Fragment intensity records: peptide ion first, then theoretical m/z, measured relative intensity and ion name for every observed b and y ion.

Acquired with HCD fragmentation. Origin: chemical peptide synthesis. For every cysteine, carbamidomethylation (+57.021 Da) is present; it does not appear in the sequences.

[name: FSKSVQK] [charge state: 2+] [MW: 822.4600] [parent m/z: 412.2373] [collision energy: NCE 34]
| M/Z | height | label |
| ---: | ---: | ---: |
| 147.113 | 999 | y1 |
| 235.108 | 120 | b2 |
| 275.171 | 260 | y2 |
| 295.187 | 170 | y5(2+) |
| 338.703 | 240 | y6(2+) |
| 374.240 | 190 | y3 |
| 450.235 | 130 | b4 |
| 461.272 | 549 | y4 |
| 589.367 | 380 | y5 |
| 676.399 | 629 | y6 |

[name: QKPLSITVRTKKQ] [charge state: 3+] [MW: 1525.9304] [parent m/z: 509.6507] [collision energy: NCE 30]
| M/Z | height | label |
| ---: | ---: | ---: |
| 147.076 | 70 | y1 |
| 275.171 | 40 | y2 |
| 467.298 | 10 | b4 |
| 487.311 | 10 | y8(2+) |
| 504.314 | 440 | y4 |
| 530.827 | 110 | y9(2+) |
| 587.369 | 80 | y10(2+) |
| 626.890 | 40 | b11(2+) |
| 635.896 | 999 | y11(2+) |
| 660.415 | 10 | y5 |
| 860.531 | 30 | y7 |
| 1060.647 | 50 | y9 |

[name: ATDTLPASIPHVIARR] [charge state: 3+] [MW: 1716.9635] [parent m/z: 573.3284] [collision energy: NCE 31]
| M/Z | height | label |
| ---: | ---: | ---: |
| 173.092 | 60 | b2 |
| 175.119 | 40 | y1 |
| 288.119 | 20 | b3 |
| 389.167 | 50 | b4 |
| 424.764 | 50 | y7(2+) |
| 502.251 | 20 | b5 |
| 524.822 | 20 | y9(2+) |
| 560.341 | 30 | y10(2+) |
| 608.867 | 999 | y11(2+) |
| 665.409 | 60 | y12(2+) |
| 715.933 | 80 | y13(2+) |
| 773.447 | 170 | y14(2+) |
| 848.521 | 30 | y7 |

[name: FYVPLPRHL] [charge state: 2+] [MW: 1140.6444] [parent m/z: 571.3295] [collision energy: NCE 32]
| M/Z | height | label |
| ---: | ---: | ---: |
| 132.102 | 40 | y1 |
| 269.161 | 10 | y2 |
| 311.139 | 400 | b2 |
| 366.729 | 100 | y6(2+) |
| 410.207 | 20 | b3 |
| 416.264 | 30 | y7(2+) |
| 522.315 | 200 | y4 |
| 635.399 | 40 | y5 |
| 732.452 | 999 | y6 |
| 831.520 | 120 | y7 |
| 994.583 | 20 | y8 |